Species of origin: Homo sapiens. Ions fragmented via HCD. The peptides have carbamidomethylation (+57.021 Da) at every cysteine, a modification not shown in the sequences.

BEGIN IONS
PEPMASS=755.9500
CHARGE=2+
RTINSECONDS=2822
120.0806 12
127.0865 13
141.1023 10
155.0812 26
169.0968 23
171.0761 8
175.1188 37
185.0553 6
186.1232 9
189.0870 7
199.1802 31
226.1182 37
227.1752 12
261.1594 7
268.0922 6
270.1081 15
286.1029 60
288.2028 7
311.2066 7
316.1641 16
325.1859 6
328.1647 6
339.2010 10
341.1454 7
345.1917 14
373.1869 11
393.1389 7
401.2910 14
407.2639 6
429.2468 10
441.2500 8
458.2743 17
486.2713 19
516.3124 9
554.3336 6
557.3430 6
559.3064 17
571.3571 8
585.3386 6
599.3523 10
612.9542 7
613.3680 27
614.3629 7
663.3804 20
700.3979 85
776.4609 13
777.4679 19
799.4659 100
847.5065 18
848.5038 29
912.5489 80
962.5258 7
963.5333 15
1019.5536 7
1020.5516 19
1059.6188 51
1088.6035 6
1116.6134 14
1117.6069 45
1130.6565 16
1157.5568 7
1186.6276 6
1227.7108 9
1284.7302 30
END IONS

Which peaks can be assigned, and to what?
y7 799.4659; y6 700.3979; y8 912.5489; y9 1059.6188; int GPA 226.1182; y1 175.1188; a2 199.1802; y12 1284.7302; y5 613.3680; int GP 155.0812; int PA 169.0968; int PAF 316.1641; y10 1130.6565; int GP-CO 127.0865; immonium F 120.0806; b2 227.1752; int GPAF 373.1869; int LGPA 339.2010; b6 599.3523; int PA-CO 141.1023; int PAFL 429.2468; y11 1227.7108; y4 516.3124; a6 571.3571; int FL 261.1594; y11++ 614.3629

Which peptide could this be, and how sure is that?
LLGPAFLVSPVLER
Confidence: secure